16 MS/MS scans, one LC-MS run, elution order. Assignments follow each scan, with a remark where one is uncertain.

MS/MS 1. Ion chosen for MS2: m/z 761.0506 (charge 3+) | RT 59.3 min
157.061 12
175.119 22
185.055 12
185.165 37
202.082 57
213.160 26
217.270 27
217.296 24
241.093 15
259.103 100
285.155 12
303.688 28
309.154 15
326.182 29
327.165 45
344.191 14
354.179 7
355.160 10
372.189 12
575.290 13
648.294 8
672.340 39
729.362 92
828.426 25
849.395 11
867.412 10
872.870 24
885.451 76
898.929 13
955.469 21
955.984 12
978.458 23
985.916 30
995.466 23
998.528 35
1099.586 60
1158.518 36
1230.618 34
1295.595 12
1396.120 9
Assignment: SNGIIVTNDHMTLGVGPGQTNR (firm)
Formula: C94H157N31O33S
Calculated mass: 2280.1281 Da
Protein match: Bifunctional purine biosynthesis protein PurH (purH, Q8DWK8)
Protein's organism: Streptococcus mutans
Peak identities:
m/z 175.119: y1
m/z 185.055: b2-NH3
m/z 185.165: internal-IV-CO
m/z 202.082: b2
m/z 213.160: internal-IV
m/z 241.093: b3-H2O
m/z 259.103: b3
m/z 285.155: internal-NGI
m/z 344.191: a4
m/z 354.179: b4-H2O
m/z 355.160: b4-NH3
m/z 372.189: b4
m/z 575.290: y5
m/z 672.340: y6
m/z 729.362: y7
m/z 828.426: y8
m/z 849.395: y16++
m/z 885.451: y9
m/z 898.929: y17++
m/z 955.469: y18++
m/z 998.528: y10
m/z 1099.586: y11
m/z 1230.618: y12

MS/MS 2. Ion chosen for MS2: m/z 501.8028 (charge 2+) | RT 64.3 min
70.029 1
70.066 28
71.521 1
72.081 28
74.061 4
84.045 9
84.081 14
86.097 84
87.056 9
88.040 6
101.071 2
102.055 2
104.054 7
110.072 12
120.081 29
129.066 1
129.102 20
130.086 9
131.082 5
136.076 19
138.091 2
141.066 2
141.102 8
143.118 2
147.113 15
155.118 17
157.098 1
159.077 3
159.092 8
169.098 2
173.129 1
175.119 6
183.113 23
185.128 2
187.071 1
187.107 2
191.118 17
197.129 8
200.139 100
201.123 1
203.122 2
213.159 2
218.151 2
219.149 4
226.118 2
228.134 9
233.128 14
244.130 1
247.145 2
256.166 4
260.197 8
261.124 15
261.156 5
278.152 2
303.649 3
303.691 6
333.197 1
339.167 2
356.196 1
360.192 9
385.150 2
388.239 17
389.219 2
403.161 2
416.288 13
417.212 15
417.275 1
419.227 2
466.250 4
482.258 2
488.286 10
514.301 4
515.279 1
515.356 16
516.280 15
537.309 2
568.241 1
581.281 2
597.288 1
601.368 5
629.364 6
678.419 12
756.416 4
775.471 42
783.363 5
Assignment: NLPYVGVLK (firm)
Formula: C48H79N11O12
Calculated mass: 1001.5910 Da
Protein match: Hypoxanthine-guanine phosphoribosyltransferase (hpt, Q8DWM8)
Protein's organism: Streptococcus mutans
Peak identities:
m/z 70.066: P immonium
m/z 72.081: V immonium
m/z 84.081: K-NH3 immonium
m/z 86.097: L/I immonium
m/z 87.056: a1
m/z 129.102: y1-H2O
m/z 130.086: y1-NH3
m/z 136.076: Y immonium
m/z 147.113: y1
m/z 157.098: internal-VG
m/z 200.139: a2
m/z 213.159: internal-VL
m/z 228.134: b2
m/z 233.128: internal-PY-CO
m/z 256.166: internal-VGV
m/z 260.197: y2
m/z 261.124: internal-PY
m/z 360.192: internal-PYV
m/z 388.239: y7++
m/z 416.288: y4
m/z 417.212: internal-PYVG
m/z 419.227: internal-YVGV
m/z 515.356: y5
m/z 516.280: internal-PYVGV
m/z 629.364: internal-PYVGVL
m/z 678.419: y6
m/z 775.471: y7

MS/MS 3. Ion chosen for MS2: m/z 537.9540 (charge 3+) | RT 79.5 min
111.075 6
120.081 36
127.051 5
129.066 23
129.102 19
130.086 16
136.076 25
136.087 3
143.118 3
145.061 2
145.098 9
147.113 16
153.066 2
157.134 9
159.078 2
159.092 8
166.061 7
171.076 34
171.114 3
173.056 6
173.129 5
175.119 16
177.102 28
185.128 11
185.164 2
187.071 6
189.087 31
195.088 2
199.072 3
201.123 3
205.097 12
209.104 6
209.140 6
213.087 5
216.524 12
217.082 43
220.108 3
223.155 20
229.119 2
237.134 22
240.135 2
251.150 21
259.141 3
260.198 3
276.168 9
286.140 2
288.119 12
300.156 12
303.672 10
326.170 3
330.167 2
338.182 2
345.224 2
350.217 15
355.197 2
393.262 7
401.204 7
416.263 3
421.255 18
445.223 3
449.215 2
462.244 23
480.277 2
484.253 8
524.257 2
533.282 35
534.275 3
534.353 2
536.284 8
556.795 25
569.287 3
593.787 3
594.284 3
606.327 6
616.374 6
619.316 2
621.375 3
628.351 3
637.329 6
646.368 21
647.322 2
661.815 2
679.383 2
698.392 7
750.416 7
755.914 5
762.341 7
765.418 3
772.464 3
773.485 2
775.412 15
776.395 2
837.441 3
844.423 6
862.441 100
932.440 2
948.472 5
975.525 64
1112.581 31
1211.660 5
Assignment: TDALVHISEIAWTR (firm)
Formula: C72H114N20O22
Calculated mass: 1610.8417 Da
Protein match: Polyribonucleotide nucleotidyltransferase (pnp, Q8DWB2)
Protein's organism: Streptococcus mutans
Peak identities:
m/z 157.134: internal-AL-CO
m/z 159.078: internal-DA-CO
m/z 159.092: W immonium
m/z 173.129: internal-IS-CO
m/z 175.119: y1
m/z 185.128: internal-AL
m/z 187.071: internal-DA
m/z 189.087: a2
m/z 199.072: b2-H2O
m/z 201.123: internal-IS
m/z 209.140: internal-VH-CO
m/z 217.082: b2
m/z 223.155: internal-HI-CO
m/z 237.134: internal-VH
m/z 251.150: internal-HI
m/z 259.141: y2-NH3
m/z 276.168: y2
m/z 288.119: b3
m/z 300.156: internal-DAL
m/z 330.167: internal-ISE
m/z 338.182: internal-HIS
m/z 350.217: internal-LVH
m/z 401.204: b4
m/z 421.255: internal-ALVH
m/z 445.223: y3-NH3
m/z 462.244: y3
m/z 533.282: y4
m/z 556.795: y9++
m/z 606.327: y10++
m/z 619.316: b6-H2O
m/z 628.351: y5-H2O
m/z 637.329: b6
m/z 646.368: y5
m/z 698.392: y12++
m/z 750.416: b7
m/z 755.914: y13++
m/z 775.412: y6
m/z 837.441: b8
m/z 844.423: y7-H2O
m/z 862.441: y7
m/z 948.472: b9-H2O
m/z 975.525: y8
m/z 1112.581: y9
m/z 1211.660: y10

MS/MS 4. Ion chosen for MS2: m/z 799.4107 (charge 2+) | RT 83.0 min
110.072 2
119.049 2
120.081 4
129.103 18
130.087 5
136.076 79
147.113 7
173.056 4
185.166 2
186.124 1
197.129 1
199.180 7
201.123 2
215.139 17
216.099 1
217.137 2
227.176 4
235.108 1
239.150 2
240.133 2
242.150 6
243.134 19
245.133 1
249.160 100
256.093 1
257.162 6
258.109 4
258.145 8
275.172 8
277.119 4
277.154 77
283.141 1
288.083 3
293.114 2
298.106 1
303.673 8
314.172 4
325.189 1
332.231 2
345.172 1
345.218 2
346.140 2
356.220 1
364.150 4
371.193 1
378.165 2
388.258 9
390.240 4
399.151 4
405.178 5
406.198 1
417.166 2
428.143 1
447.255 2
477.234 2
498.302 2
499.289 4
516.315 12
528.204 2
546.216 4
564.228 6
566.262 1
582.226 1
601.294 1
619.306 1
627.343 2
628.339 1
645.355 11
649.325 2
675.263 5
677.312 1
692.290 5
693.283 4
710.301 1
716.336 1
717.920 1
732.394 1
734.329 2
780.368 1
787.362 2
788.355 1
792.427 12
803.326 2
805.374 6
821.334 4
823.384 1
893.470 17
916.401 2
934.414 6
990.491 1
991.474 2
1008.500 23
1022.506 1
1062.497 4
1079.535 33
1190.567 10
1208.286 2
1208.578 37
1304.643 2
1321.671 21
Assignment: YLIEADTFEQLQK (firm)
Formula: C73H112N16O24
Calculated mass: 1596.8035 Da
Protein match: Polyphosphate polymerase domain-containing protein (IGS65_008905, A0AAX1K205)
Protein's organism: Streptococcus mutans
Peak identities:
m/z 120.081: F immonium
m/z 129.103: y1-H2O
m/z 130.087: y1-NH3
m/z 136.076: Y immonium
m/z 147.113: y1
m/z 199.180: internal-LI-CO
m/z 215.139: internal-IE-CO
m/z 227.176: internal-LI
m/z 242.150: internal-QL
m/z 243.134: internal-IE
m/z 249.160: a2
m/z 257.162: y2-H2O
m/z 258.109: internal-EQ
m/z 258.145: y2-NH3
m/z 275.172: y2
m/z 277.119: internal-FE
m/z 277.154: b2
m/z 314.172: internal-IEA
m/z 346.140: internal-DTF-H2O
m/z 356.220: internal-LIE
m/z 364.150: internal-DTF
m/z 371.193: internal-EQL
m/z 378.165: internal-TFE
m/z 388.258: y3
m/z 390.240: b3
m/z 405.178: internal-FEQ
m/z 498.302: y4-H2O
m/z 499.289: y4-NH3
m/z 516.315: y4
m/z 627.343: y5-H2O
m/z 645.355: y5
m/z 792.427: y6
m/z 893.470: y7
m/z 990.491: y8-H2O
m/z 991.474: y8-NH3
m/z 1008.500: y8
m/z 1079.535: y9
m/z 1190.567: y10-H2O
m/z 1208.578: y10
m/z 1304.643: y11-NH3
m/z 1321.671: y11

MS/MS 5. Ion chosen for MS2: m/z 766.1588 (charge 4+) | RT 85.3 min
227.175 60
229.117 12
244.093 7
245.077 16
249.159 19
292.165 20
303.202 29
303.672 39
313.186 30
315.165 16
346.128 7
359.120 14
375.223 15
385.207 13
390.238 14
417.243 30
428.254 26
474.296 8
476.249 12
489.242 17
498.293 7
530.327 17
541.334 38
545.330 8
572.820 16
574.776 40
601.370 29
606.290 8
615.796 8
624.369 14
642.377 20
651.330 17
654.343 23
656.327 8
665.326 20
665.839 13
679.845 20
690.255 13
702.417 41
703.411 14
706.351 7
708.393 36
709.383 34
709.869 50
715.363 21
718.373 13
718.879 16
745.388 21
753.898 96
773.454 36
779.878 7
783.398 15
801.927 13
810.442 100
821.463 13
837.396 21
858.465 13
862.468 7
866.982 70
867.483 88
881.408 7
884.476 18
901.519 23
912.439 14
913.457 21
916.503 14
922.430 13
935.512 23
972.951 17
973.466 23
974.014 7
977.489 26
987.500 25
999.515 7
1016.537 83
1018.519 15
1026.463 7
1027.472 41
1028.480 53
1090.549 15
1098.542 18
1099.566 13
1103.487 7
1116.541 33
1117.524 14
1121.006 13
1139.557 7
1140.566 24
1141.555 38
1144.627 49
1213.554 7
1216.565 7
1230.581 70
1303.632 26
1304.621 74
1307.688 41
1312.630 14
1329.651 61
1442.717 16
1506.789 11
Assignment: AKDILTTEDENVIIAQYKDQATALNGVK (firm)
Formula: C133H221N35O47
Calculated mass: 3060.5979 Da
Protein match: Phosphoribosylaminoimidazole-succinocarboxamide synthase (purC, Q8DWL6)
Protein's organism: Streptococcus mutans
Peak identities:
m/z 227.175: internal-IL
m/z 229.117: internal-DI
m/z 244.093: internal-EN
m/z 245.077: internal-ED
m/z 292.165: internal-YK
m/z 303.202: y3
m/z 313.186: b6-NH3++
m/z 315.165: b3
m/z 359.120: internal-DEN
m/z 417.243: y4
m/z 428.254: b4
m/z 476.249: internal-IAQY
m/z 530.327: y5
m/z 541.334: b5
m/z 572.820: y11++
m/z 601.370: y6
m/z 615.796: b11++
m/z 624.369: b6-H2O
m/z 642.377: b6
m/z 654.343: y12++
m/z 656.327: b12-H2O++
m/z 665.326: b12++
m/z 702.417: y7
m/z 709.383: y13-H2O++
m/z 709.869: y13-NH3++
m/z 718.373: y13++
m/z 718.879: y13++ M+1
m/z 745.388: y14-NH3++
m/z 753.898: y14++
m/z 773.454: y8
m/z 801.927: y15-NH3++
m/z 810.442: y15++
m/z 858.465: y16-NH3++
m/z 866.982: y16++
m/z 867.483: y16++ M+1
m/z 884.476: y9-NH3
m/z 901.519: y9
m/z 916.503: y17++
m/z 987.500: b9
m/z 999.515: y10-NH3
m/z 1016.537: y10
m/z 1098.542: b10-H2O
m/z 1116.541: b10
m/z 1144.627: y11
m/z 1213.554: b11-NH3
m/z 1230.581: b11
m/z 1307.688: y12
m/z 1312.630: b12-NH3
m/z 1329.651: b12
m/z 1442.717: b13
m/z 1506.789: y14

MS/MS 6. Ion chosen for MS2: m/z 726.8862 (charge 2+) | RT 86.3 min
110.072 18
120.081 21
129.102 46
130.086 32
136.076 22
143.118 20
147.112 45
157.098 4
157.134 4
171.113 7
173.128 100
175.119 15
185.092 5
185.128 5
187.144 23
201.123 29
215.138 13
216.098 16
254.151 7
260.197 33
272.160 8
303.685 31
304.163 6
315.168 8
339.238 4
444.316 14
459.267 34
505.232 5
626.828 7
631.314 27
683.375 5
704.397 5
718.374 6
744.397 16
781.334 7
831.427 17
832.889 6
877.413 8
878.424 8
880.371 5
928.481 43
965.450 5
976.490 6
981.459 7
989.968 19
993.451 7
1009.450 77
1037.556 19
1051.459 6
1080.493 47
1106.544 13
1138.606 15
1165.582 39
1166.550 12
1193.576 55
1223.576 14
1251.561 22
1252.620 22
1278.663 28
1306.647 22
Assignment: SDVAAHEAEVAIIK (good)
Formula: C63H105N17O22
Calculated mass: 1451.7620 Da
Protein match: PA (pa, A8R5E9)
Protein's organism: Streptococcus mutans
Peak identities:
m/z 110.072: H immonium
m/z 129.102: y1-H2O
m/z 130.086: y1-NH3
m/z 147.112: y1
m/z 260.197: y2
m/z 444.316: y4
m/z 505.232: b10++
m/z 683.375: y13++
m/z 718.374: precursor-NH3++
m/z 981.459: a10
m/z 1009.450: b10
m/z 1080.493: b11
m/z 1165.582: a12
m/z 1193.576: b12
m/z 1278.663: a13
m/z 1306.647: b13

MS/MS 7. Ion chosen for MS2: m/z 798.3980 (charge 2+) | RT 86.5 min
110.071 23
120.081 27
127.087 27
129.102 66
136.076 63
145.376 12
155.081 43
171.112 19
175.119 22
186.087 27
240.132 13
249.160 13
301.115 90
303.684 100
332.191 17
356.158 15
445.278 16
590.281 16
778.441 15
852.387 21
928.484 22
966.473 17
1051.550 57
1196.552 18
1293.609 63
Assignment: GQDMIC(cam)IYVAIGQK (good)
Formula: C69H114N18O21S2
Calculated mass: 1594.7847 Da
Protein match: ATP synthase subunit alpha (atpA, P95787)
Protein's organism: Streptococcus mutans
Peak identities:
m/z 129.102: y1-H2O
m/z 136.076: Y immonium
m/z 186.087: b2
m/z 301.115: b3
m/z 332.191: y3
m/z 445.278: y4
m/z 778.441: y7
m/z 1051.550: y9

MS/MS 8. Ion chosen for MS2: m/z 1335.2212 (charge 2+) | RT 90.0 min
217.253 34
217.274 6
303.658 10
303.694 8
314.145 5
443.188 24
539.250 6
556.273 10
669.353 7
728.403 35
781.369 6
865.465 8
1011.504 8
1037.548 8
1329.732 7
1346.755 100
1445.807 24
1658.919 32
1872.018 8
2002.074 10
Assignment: NAQEILENVNVVPVLTAHPTQVQR (good)
Formula: C116H193N35O37
Calculated mass: 2668.4297 Da
Protein match: Phosphoenolpyruvate carboxylase (ppc, Q8DV10)
Protein's organism: Streptococcus mutans
Peak identities:
m/z 314.145: b3
m/z 443.188: b4
m/z 539.250: b5-NH3
m/z 556.273: b5
m/z 669.353: b6
m/z 728.403: y6
m/z 781.369: b7-NH3
m/z 865.465: y7
m/z 1011.504: b9
m/z 1037.548: y9
m/z 1329.732: y12-NH3
m/z 1346.755: y12
m/z 1445.807: y13
m/z 1658.919: y15
m/z 1872.018: y17

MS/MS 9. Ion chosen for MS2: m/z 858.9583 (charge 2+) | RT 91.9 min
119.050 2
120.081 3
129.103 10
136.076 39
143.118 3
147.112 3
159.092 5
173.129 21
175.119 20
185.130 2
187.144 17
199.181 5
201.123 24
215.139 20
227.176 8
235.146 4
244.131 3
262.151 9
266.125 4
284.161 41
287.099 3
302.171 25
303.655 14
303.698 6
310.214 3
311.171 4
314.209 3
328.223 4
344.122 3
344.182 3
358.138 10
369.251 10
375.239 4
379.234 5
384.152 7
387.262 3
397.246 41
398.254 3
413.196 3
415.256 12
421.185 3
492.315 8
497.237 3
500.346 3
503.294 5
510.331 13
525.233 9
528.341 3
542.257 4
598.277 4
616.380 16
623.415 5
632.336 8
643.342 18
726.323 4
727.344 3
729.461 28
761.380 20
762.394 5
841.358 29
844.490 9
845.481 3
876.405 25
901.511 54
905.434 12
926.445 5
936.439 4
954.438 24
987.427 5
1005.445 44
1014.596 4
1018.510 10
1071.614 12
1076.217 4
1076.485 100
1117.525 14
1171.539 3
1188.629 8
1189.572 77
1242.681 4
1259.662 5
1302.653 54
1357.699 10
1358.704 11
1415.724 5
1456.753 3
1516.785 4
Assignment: SLTILLAEDEEQLSR (firm)
Formula: C73H125N19O28
Calculated mass: 1715.8941 Da
Protein match: Response regulator transcription factor (IGS65_003560, A0AAX1K4X9)
Protein's organism: Streptococcus mutans
Peak identities:
m/z 173.129: a2
m/z 175.119: y1
m/z 185.130: internal-LA
m/z 187.144: internal-LT-CO
m/z 199.181: internal-IL-CO
m/z 201.123: b2
m/z 215.139: internal-LT
m/z 227.176: internal-IL
m/z 262.151: y2
m/z 284.161: b3-H2O
m/z 302.171: b3
m/z 310.214: internal-LTI-H2O
m/z 328.223: internal-LTI
m/z 375.239: y3
m/z 387.262: a4
m/z 397.246: b4-H2O
m/z 415.256: b4
m/z 500.346: a5
m/z 503.294: y4
m/z 510.331: b5-H2O
m/z 528.341: b5
m/z 623.415: b6-H2O
m/z 632.336: y5
m/z 761.380: y6
m/z 876.405: y7
m/z 1005.445: y8
m/z 1076.485: y9
m/z 1189.572: y10
m/z 1302.653: y11
m/z 1516.785: y13
Probably mixed in: AGHFNAQDIYVDGNGIGDIGTAVLR (3+, m/z 858.43): b3 266.125, b4 413.196, b6 598.277, y6 616.380, y7 729.461, b8 841.358, y8 844.490, y9 901.511, b9 954.438, y10 1014.596, y11 1071.614, y13 1242.681, y14 1357.699

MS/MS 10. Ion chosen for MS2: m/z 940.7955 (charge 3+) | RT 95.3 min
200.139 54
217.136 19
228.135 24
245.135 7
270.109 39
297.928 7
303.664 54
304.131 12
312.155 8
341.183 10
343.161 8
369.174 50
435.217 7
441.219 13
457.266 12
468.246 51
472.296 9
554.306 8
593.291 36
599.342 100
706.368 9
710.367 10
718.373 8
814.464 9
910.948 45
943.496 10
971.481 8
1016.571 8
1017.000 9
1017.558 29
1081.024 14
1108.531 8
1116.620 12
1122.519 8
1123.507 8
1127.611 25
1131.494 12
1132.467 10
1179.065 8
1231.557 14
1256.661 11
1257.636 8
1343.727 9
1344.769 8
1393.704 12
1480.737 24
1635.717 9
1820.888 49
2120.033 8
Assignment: NLDTAGAQQTPGWSHEALEFLIHER (good)
Formula: C124H186N36O40
Calculated mass: 2819.3627 Da
Protein match: Cyclase (SMU_1172c, Q8DTY8)
Protein's organism: Streptococcus mutans
Peak identities:
m/z 200.139: a2
m/z 228.135: b2
m/z 343.161: b3
m/z 441.219: y3
m/z 554.306: y4
m/z 814.464: y6
m/z 910.948: y15++
m/z 943.496: y7
m/z 1017.000: y17-NH3++
m/z 1081.024: y18-NH3++
m/z 1127.611: y9
m/z 1256.661: y10
m/z 1393.704: y11
m/z 1480.737: y12
m/z 1820.888: y15

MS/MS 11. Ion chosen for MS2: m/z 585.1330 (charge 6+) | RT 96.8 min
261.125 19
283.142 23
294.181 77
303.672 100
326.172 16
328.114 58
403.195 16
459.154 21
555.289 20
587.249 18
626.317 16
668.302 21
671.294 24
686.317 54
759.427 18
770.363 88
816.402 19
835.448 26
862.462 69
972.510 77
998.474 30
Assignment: GSGDKPEVVEVPDDMKVPYAAVIHHEAEVIFK (good)
Formula: C158H245N39O49S
Calculated mass: 3504.7599 Da
Protein match: Alpha-acetolactate decarboxylase (budA, A0AAX1K3A6)
Protein's organism: Streptococcus mutans
Peak identities:
m/z 294.181: y2
m/z 326.172: internal-PEV
m/z 328.114: internal-PDD
m/z 403.195: internal-PYAA
m/z 459.154: internal-PDDM
m/z 555.289: y9++
m/z 587.249: internal-PDDMK
m/z 671.294: b7
m/z 686.317: internal-PDDMKV
m/z 770.363: b8
m/z 835.448: y7
m/z 862.462: y15++
m/z 972.510: y8
m/z 998.474: b10

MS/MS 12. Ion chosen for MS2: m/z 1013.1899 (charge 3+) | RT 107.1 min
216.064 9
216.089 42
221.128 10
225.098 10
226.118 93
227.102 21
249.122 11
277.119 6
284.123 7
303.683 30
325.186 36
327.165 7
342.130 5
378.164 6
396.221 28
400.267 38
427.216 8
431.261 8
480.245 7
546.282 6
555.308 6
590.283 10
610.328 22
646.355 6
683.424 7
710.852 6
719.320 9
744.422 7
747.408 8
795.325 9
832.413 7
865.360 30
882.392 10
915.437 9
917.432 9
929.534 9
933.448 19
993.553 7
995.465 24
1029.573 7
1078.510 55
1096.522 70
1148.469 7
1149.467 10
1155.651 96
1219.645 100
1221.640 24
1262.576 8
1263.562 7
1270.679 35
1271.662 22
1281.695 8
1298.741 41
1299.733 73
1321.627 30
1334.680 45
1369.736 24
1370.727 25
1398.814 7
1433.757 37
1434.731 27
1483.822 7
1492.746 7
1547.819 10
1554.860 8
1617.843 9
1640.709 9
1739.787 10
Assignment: YPLTDYELTPQVAIVDPEFVM(ox)TVPKR (good)
Formula: C140H217N31O42S
Calculated mass: 3036.5518 Da
Protein match: Aldehyde-alcohol dehydrogenase (adhE, A0AAX1K2M4)
Protein's organism: Streptococcus mutans
Peak identities:
m/z 325.186: internal-PQV
m/z 327.165: internal-TPQ
m/z 342.130: internal-DPE
m/z 396.221: internal-PQVA
m/z 400.267: y3
m/z 427.216: internal-PLTD
m/z 590.283: b5
m/z 610.328: y10++
m/z 719.320: internal-PLTDYE
m/z 747.408: y6
m/z 882.392: b7
m/z 993.553: y8
m/z 995.465: b8
m/z 1078.510: b9-H2O
m/z 1096.522: b9
m/z 1155.651: y10-CH4SO
m/z 1219.645: y10
m/z 1270.679: y11-CH4SO
m/z 1321.627: b11
m/z 1334.680: y11
m/z 1369.736: y12-CH4SO
m/z 1433.757: y12
m/z 1617.843: y14

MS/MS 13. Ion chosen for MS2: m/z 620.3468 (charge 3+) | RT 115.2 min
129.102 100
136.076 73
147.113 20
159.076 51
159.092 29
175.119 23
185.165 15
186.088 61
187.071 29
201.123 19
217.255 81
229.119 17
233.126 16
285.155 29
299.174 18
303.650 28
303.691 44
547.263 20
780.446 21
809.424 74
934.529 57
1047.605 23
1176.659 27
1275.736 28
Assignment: DAIGQVVEIGKDVIQFK (good)
Formula: C84H139N21O26
Calculated mass: 1858.0200 Da
Protein match: Alcohol dehydrogenase catalytic domain-containing protein (IGS65_004790, A0AAX1K4T6)
Protein's organism: Streptococcus mutans
Peak identities:
m/z 129.102: y1-H2O
m/z 147.113: y1
m/z 159.076: a2
m/z 187.071: b2
m/z 285.155: internal-GQV
m/z 780.446: y14++
m/z 934.529: y8
m/z 1047.605: y9
m/z 1176.659: y10
m/z 1275.736: y11

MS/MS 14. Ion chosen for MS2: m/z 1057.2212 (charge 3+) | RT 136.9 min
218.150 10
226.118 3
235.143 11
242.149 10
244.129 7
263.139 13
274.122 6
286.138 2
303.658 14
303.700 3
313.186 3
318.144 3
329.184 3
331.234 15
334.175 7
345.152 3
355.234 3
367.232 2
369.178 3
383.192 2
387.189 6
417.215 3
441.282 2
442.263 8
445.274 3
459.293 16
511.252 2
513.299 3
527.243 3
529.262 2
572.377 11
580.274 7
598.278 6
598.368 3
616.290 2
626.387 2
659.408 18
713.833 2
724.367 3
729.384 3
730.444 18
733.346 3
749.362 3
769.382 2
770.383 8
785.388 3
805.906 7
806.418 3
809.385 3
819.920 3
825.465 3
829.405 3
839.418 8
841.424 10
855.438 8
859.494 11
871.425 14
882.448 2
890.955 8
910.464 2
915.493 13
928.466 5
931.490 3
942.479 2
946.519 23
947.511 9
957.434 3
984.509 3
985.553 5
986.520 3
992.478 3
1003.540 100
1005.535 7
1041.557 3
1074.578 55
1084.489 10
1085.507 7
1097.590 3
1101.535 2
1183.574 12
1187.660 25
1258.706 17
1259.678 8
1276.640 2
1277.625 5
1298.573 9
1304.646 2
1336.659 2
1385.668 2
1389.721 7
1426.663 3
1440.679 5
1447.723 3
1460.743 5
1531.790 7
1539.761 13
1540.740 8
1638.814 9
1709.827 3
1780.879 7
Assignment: VYATYTQEQVDKIVAAMALAGSEASLQLAK (firm)
Formula: C140H229N35O46S
Calculated mass: 3168.6377 Da
Protein match: Aldehyde-alcohol dehydrogenase (adhE, A0AAX1K2M4)
Protein's organism: Streptococcus mutans
Peak identities:
m/z 218.150: y2
m/z 235.143: a2
m/z 242.149: internal-LQ
m/z 244.129: internal-DK
m/z 263.139: b2
m/z 274.122: internal-AAM
m/z 313.186: internal-QLA
m/z 329.184: internal-SLQ
m/z 331.234: y3
m/z 334.175: b3
m/z 355.234: internal-LQL
m/z 417.215: b4-H2O
m/z 441.282: y4-H2O
m/z 442.263: y4-NH3
m/z 459.293: y4
m/z 572.377: y5
m/z 580.274: b5-H2O
m/z 598.278: b5
m/z 659.408: y6
m/z 713.833: b12++
m/z 730.444: y7
m/z 770.383: b13++
m/z 809.385: b7-H2O
m/z 819.920: b14++
m/z 855.438: b15++
m/z 859.494: y8
m/z 882.448: b16-NH3++
m/z 890.955: b16++
m/z 946.519: y9
m/z 985.553: y20-NH3++
m/z 986.520: y10-NH3
m/z 1003.540: y10
m/z 1074.578: y11
m/z 1084.489: b9
m/z 1183.574: b10
m/z 1187.660: y12
m/z 1258.706: y13
m/z 1298.573: b11
m/z 1389.721: y14
m/z 1426.663: b12
m/z 1531.790: y16
m/z 1539.761: b13
m/z 1638.814: b14
m/z 1780.879: b16

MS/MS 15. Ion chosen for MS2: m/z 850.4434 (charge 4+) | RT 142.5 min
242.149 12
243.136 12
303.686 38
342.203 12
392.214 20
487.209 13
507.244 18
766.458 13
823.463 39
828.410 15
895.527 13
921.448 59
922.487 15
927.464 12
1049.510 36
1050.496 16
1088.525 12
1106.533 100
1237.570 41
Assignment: DLIEEDLVITVADKPVALAGVMGGAATEIDASSK (good)
Formula: C147H248N36O53S
Calculated mass: 3397.7538 Da
Protein match: Phenylalanine--tRNA ligase beta subunit (pheT, Q8CWX2)
Protein's organism: Streptococcus mutans
Peak identities:
m/z 242.149: internal-LAG
m/z 243.136: internal-IE
m/z 342.203: b3
m/z 392.214: y4
m/z 507.244: y5
m/z 828.410: b7
m/z 921.448: y9
m/z 927.464: b8
m/z 1049.510: y11
m/z 1088.525: y12-H2O
m/z 1106.533: y12
m/z 1237.570: y13

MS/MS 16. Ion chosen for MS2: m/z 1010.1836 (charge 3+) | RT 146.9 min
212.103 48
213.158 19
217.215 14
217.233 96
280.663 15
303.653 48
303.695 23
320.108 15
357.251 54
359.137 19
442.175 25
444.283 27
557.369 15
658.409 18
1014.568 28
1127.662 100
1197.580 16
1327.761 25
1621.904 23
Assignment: MGMVFQQFNLFPNM(ox)TVLENITLSPIK (fair) or MGM(ox)VFQQFNLFPNMTVLENITLSPIK (speculative)
The doubt is over which residue is modified.
Protein match: Amino acid ABC transporter ATP-binding protein (IGS65_005115, A0AAX1K0P0)
Protein's organism: Streptococcus mutans
Peak identities (best match):
m/z 212.103: internal-PN
m/z 213.158: internal-VL
m/z 320.108: b3
m/z 357.251: y3
m/z 359.137: internal-PNM(ox)
m/z 444.283: y4
m/z 557.369: y5
m/z 658.409: y6
m/z 1014.568: y9
m/z 1127.662: y10
m/z 1327.761: y12
m/z 1621.904: y15-CH4SO

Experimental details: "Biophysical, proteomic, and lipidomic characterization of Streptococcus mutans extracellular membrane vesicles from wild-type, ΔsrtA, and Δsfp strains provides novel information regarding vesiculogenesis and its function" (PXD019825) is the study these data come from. The material is from Streptococcus mutans serotype C. Bligh and Dyer protein extraction, trypsin/Lys-C digestion, nanoLC on C18 with a 260 min gradient, Q Exactive HF Orbitrap, label-free, data-dependent acquisition. Sample details: material: cytoplasmic membrane; medium: Terleckyj defined medium; genotype: wild type. The protease here was trypsin. Instrument = Q Exactive HF.